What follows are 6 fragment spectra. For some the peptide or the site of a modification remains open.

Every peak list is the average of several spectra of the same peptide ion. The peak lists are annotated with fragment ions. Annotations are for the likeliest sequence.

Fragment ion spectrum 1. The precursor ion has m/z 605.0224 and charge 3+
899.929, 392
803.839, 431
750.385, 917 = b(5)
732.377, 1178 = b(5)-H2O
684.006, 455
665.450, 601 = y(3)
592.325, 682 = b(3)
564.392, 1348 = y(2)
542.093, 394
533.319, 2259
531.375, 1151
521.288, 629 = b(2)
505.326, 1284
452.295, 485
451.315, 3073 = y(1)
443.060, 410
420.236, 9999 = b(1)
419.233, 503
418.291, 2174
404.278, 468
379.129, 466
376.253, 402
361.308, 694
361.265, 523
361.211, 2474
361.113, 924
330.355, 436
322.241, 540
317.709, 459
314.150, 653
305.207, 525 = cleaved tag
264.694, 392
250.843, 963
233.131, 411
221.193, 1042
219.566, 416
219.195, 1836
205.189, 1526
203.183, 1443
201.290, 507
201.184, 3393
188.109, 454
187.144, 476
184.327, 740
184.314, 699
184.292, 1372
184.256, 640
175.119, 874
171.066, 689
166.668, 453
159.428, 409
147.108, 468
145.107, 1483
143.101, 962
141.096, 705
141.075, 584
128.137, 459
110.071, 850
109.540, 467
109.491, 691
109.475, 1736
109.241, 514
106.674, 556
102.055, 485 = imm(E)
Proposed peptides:
* (itraq8)-N(deam)TAASVGEITLK(itraq8) (99%)
Mods: an iTRAQ 8-plex tag on the N-terminus, deamidation on N1 and an iTRAQ 8-plex tag on K12
Monoisotopic mass: 1812.0454 Da
Residues whose order the peaks leave open: A4-S5, V6-I9

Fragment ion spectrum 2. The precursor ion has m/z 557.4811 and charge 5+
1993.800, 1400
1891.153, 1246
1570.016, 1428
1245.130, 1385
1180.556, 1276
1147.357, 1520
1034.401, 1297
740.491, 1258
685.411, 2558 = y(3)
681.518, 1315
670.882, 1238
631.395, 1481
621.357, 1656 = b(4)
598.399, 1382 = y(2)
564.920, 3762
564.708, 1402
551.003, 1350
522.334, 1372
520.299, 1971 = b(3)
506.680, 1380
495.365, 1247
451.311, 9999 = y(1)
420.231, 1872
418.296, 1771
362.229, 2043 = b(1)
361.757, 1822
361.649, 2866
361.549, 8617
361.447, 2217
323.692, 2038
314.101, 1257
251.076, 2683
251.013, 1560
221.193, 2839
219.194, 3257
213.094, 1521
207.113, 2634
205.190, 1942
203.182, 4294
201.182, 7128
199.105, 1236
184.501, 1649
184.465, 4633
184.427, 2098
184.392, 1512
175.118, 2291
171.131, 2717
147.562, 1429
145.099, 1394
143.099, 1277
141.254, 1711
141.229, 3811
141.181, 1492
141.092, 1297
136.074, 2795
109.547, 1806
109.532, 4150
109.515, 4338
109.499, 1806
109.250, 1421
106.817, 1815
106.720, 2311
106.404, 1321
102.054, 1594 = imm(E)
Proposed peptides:
* (itraq8)-GTGTANQC(cam)PTIDGGSETFSFK(itraq8) (90%)
Mods: an iTRAQ 8-plex tag on the N-terminus, carbamidomethylation on C8 and an iTRAQ 8-plex tag on K21
Monoisotopic mass: 2782.3693 Da
Residues whose order the peaks leave open: T2-G3, A5-F18

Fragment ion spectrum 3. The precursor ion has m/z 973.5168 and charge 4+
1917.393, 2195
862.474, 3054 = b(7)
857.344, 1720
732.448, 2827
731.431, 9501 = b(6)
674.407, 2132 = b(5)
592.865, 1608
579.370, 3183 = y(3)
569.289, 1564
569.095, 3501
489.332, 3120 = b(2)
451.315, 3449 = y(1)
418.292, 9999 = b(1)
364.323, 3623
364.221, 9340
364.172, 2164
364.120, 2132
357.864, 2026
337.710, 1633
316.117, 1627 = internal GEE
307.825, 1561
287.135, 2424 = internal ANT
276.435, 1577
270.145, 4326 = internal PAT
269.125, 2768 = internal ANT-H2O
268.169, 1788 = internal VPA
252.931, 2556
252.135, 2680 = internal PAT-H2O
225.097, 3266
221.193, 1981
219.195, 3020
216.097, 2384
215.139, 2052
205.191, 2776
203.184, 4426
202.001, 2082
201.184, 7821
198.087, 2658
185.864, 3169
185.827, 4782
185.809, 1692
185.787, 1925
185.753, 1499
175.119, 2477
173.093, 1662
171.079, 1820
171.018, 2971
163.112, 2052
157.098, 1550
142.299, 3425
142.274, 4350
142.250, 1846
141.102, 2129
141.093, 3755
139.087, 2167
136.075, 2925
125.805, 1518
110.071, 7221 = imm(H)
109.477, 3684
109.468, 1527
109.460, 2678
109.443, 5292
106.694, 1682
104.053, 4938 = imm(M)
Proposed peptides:
* (itraq8)-LAGGAGMILANTAESGEELTADSHLVPATMVGAK(itraq8) (60%)

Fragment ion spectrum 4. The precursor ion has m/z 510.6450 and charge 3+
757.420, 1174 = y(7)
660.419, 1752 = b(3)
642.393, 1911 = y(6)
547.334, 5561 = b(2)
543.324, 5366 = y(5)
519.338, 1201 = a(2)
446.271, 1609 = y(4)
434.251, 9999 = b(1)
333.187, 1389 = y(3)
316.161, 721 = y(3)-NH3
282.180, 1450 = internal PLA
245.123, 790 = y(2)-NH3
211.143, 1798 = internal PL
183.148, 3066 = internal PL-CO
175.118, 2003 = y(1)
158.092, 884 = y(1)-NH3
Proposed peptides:
* (itraq8)-EIIIDVPLASR (99%)
Mods: an iTRAQ 8-plex tag on the N-terminus
Monoisotopic mass: 1528.9131 Da
Residues whose order the peaks leave open: A9-S10

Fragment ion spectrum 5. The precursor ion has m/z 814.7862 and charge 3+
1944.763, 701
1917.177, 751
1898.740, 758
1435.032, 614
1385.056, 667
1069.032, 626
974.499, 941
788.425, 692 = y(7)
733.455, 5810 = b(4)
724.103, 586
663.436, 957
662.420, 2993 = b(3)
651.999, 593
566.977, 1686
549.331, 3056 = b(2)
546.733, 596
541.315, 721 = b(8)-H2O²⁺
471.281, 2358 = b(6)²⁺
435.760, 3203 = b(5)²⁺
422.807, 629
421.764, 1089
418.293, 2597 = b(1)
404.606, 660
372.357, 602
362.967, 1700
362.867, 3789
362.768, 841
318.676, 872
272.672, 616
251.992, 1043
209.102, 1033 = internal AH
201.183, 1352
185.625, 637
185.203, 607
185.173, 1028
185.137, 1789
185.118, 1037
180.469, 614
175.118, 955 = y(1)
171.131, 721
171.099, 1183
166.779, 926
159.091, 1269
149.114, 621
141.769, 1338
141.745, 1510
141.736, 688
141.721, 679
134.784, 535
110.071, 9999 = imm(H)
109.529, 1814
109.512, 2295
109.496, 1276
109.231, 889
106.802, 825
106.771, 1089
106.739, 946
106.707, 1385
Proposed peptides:
* (itraq8)-LMLAHAASAQGISVVEQVTGR (90%)
Mods: an iTRAQ 8-plex tag on the N-terminus
Monoisotopic mass: 2441.3367 Da
Residues whose order the peaks leave open: A7-V14, V15-G20

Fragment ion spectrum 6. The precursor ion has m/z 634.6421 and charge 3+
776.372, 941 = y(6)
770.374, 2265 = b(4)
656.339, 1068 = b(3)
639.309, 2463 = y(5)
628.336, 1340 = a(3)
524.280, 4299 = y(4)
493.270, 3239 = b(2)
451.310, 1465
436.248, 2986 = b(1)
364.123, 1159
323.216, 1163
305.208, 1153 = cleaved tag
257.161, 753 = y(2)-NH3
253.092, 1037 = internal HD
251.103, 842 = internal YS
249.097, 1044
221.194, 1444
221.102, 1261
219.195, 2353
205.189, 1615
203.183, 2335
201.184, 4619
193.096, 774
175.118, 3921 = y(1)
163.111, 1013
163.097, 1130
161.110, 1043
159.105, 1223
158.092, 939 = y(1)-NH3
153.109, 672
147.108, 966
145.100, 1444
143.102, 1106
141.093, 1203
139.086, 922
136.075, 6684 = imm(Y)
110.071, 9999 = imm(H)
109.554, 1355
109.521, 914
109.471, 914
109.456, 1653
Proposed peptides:
* (itraq8)-MGYNIDQHDYSVR (99%)
Mods: an iTRAQ 8-plex tag on the N-terminus
Monoisotopic mass: 1900.9045 Da
Residues whose order the peaks leave open: I5-Q7, Y10-V12

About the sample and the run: The sample is from Arabidopsis thaliana. The experiment used HCD for fragmentation.